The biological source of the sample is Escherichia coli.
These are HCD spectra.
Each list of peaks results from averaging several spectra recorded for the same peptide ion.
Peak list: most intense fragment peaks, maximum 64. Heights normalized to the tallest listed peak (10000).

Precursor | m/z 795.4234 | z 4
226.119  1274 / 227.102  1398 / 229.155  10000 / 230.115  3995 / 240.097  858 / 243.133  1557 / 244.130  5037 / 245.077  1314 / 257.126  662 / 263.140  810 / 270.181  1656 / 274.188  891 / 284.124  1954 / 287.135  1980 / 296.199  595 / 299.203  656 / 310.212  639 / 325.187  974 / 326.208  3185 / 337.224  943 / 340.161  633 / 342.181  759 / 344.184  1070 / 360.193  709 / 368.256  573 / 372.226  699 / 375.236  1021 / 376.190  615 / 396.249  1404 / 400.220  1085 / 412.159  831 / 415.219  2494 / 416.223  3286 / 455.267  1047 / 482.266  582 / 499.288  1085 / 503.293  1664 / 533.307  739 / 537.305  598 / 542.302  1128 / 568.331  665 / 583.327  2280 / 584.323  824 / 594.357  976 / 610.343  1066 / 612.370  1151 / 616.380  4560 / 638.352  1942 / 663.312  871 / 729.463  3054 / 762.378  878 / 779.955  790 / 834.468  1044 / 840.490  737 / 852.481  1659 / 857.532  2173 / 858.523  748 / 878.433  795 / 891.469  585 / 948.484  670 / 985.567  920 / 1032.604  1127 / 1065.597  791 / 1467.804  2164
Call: TQGIVLIDEVDMFLHPAWQQQIIQSLR
P(correct): 99%
Competing matches: none close
Mods: none; Chemical formula: C144H228N38O41S; Theoretical neutral mass: 3177.6645 Da; Intensity explained: 32%
Peak labels: 230.12 -> b2; 270.18 -> GIV internal; 287.14 -> b3; 372.23 -> a4; 375.24 -> y3; 400.22 -> b4; 482.27 -> b5-NH3; 499.29 -> b5; 503.29 -> y4; 594.36 -> b6-H2O; 612.37 -> b6; 616.38 -> y5; 729.46 -> y6; 840.49 -> b8; 857.53 -> y7; 858.52 -> y7 iso1; 985.57 -> y8; 1467.80 -> y12